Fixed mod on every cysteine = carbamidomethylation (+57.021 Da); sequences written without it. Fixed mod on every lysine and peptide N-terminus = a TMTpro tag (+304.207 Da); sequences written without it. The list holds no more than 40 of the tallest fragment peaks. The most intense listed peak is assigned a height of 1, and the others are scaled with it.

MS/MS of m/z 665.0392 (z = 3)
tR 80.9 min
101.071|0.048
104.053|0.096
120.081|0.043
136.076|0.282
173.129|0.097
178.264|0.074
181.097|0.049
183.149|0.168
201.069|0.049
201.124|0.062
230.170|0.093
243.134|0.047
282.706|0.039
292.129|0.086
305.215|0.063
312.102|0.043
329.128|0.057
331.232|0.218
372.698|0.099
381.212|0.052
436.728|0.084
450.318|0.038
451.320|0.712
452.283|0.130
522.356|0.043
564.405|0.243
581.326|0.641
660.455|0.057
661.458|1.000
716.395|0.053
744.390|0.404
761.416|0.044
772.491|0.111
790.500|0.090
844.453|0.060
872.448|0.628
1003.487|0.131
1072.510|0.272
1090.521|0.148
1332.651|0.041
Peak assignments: 451.320: y1; 564.405: y2; 282.706: y2^2; 661.458: y3; 331.232: y3^2; 790.500: y4; 452.283: b1; 581.326: b2; 744.390: b3; 872.448: b4; 1003.487: b5; 1090.521: b6; 1332.651: b8; 772.491: y4-18; 1072.510: b6-18; 716.395: a3; 844.453: a4; 173.129: internal SL-28; 201.124: internal SL; 243.134: internal LE; 292.129: internal YQ; 101.071: immonium Q; 104.053: immonium M; 120.081: immonium F; 136.076: immonium Y; 305.215: tag ion
Shortlist:
- FEYQMSLEPIK (confidence 0.99)
Formula: C80[13C]14H147N15[15N]4O25S; Precursor error: +3.5 ppm; Protein: Integrin alpha-1 (Itga1, Q3V3R4); Protein positions: 535-545; Protein's organism: Mus musculus; Measured neutral mass: 1992.096 Da

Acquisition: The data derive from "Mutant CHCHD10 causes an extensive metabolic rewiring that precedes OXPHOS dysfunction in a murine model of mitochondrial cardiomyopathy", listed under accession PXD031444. The sample under study is from Mus musculus. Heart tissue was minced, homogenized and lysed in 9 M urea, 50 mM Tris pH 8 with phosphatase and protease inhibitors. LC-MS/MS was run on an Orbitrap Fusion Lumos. Sample details: material: heart. Digestion enzyme: trypsin. Data were collected with HCD fragmentation on Orbitrap Fusion Lumos.